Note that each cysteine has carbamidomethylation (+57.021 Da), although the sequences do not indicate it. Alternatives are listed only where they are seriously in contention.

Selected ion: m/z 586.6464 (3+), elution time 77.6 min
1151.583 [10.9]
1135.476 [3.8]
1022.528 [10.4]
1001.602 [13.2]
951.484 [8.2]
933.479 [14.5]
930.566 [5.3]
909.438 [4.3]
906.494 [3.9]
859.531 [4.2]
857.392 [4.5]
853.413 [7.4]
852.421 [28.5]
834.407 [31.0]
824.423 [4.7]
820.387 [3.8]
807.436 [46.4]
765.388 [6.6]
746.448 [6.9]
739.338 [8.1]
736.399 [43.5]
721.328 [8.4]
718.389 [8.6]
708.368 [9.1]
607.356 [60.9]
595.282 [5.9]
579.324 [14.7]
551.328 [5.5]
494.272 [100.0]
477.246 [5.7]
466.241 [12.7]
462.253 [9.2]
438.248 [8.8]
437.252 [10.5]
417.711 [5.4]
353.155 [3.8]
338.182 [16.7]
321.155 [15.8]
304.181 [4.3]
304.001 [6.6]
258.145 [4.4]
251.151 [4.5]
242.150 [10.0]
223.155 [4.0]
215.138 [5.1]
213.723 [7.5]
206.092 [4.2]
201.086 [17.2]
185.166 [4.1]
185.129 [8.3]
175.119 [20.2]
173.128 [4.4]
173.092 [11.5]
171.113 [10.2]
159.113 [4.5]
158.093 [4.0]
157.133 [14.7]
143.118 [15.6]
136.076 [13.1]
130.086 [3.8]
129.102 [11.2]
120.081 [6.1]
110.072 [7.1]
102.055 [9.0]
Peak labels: 175.119 [y1], 338.182 [y2], 437.252 [y3], 494.272 [y4], 607.356 [y5], 304.181 [y5(2+)], 736.399 [y6], 807.436 [y7], 466.241 [b4], 579.324 [b5], 708.368 [b6], 765.388 [b7], 852.421 [b8], 951.484 [b9], 1022.528 [b10], 158.093 [y1-NH3], 321.155 [y2-NH3], 477.246 [y4-NH3], 718.389 [y6-H2O], 834.407 [b8-H2O], 417.711 [b8-H2O(2+)], 933.479 [b9-H2O], 173.128 [a2], 438.248 [a4], 551.328 [a5], 824.423 [a8], 143.118 [int. VA-CO], 171.113 [int. VA], 173.092 [int. AE-CO], 201.086 [int. AE], 223.155 [int. HL-CO], 251.151 [int. HL], 258.145 [int. SVA], 353.155 [int. SQH], 102.055 [immonium E], 110.072 [immonium H], 136.076 [immonium Y]
Proposed peptides: {"ISQHLEGSVAELGVYR": "very strong, 99%"}
Mods: none
Formula: C77H124N22O25
Precursor mass error: +3.7 ppm
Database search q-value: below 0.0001
Neutral mass: 1756.917 Da
Residues the ladder does not order: I1-H4

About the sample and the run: Biological source: Helicobacter cinaedi CCUG 18818 = ATCC BAA-847. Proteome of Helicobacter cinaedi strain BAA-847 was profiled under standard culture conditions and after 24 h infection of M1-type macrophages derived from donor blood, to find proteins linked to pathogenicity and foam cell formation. Sample conditions: strain: ATCC BAA-847. Proteolysis: trypsin. Spectra were acquired on Q Exactive HF.